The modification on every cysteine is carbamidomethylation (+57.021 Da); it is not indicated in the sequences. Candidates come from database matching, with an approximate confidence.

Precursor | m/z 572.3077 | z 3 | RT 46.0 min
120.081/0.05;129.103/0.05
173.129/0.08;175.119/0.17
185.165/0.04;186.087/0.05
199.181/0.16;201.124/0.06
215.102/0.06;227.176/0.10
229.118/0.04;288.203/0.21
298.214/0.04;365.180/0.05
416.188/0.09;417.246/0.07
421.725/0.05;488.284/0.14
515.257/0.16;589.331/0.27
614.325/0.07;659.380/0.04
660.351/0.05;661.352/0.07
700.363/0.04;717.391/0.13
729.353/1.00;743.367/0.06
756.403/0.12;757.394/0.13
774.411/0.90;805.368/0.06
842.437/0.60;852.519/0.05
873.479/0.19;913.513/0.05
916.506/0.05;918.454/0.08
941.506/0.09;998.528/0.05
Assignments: [(175.12, "y1"), (186.09, "int(GQ)"), (201.12, "int(DL-CO)"), (215.10, "int(DV)"), (229.12, "int(DL)"), (288.20, "y2"), (365.18, "b7++"), (416.19, "b4"), (417.25, "y3"), (421.73, "b8++"), (488.28, "y4"), (515.26, "b5"), (589.33, "y5"), (614.33, "b6"), (700.36, "y6-NH3"), (717.39, "y6"), (729.35, "b7"), (756.40, "y7-H2O"), (774.41, "y7"), (842.44, "b8"), (873.48, "y8"), (913.51, "a9"), (941.51, "b9"), (998.53, "b10")]
Candidate sequences:
1) GRSDVVDLVGQTAELR - 0.99
Mods: none
Formula: C71H123N23O26
Monoisotopic mass: 1713.9010 Da
Error: +0.2 ppm
Share of listed intensity explained: 81%
Bond coverage: 12 of 15
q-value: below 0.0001
Protein: Protein translocase subunit SecD (secD, Q0RNU3)
Precursor neutral mass: 1713.901 Da

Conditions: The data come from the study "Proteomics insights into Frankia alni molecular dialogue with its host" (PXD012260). The biological source of the sample is Frankia alni ACN14a. The protease used was trypsin. Spectrometer: Q Exactive.